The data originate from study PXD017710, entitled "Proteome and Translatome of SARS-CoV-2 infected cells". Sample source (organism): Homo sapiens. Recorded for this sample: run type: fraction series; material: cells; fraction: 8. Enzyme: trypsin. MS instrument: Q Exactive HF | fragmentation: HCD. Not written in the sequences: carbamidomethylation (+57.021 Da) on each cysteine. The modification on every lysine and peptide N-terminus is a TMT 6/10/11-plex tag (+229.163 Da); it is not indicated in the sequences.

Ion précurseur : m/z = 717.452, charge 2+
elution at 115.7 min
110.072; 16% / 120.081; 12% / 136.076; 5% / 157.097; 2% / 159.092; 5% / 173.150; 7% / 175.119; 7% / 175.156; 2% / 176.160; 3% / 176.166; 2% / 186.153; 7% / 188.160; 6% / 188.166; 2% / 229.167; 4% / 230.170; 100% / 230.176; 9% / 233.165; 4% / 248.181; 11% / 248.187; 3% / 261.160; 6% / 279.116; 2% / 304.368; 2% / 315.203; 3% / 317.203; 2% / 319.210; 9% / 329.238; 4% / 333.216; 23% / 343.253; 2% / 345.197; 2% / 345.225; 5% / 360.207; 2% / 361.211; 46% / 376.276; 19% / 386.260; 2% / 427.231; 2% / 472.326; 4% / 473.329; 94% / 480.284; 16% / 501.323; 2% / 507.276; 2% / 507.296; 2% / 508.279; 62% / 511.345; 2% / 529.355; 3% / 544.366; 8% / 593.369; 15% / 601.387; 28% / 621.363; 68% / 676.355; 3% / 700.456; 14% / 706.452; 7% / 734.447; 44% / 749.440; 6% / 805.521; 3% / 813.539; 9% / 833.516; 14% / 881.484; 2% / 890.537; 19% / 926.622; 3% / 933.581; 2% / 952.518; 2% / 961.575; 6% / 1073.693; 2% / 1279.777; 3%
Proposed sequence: MFLLVGAPK
Confidence: very strong, 99%
Mods: only the fixed ones | Formula: C63[13C]8H118N12[15N]2O14S | Monoisotopic mass: 1432.8882 Da | Explained intensity: 80% | Cleavages seen: 8 of 8 | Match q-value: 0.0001 | Protein match: Integrin alpha-V (ITGAV, P06756) | Species: Homo sapiens | Observed mass: 1432.889 Da
Labelled peaks: 376.276 [y1 +K], 473.329 [y2 +P], 544.366 [y3 +A], 601.387 [y4 +G], 700.456 [y5 +V], 813.539 [y6 +L], 926.622 [y7 +L], 1073.693 [y8 +F], 361.211 [b1 +M], 508.279 [b2 +F], 621.363 [b3 +L], 734.447 [b4 +L], 833.516 [b5 +V], 890.537 [b6 +G], 961.575 [b7 +A], 333.216 [a1], 480.284 [a2], 593.369 [a3], 706.452 [a4], 805.521 [a5], 933.581 [a7], 157.097 [int VG], 233.165 [int FL-CO], 261.160 [int FL], 120.081 [immonium F], 230.170 [tag ion]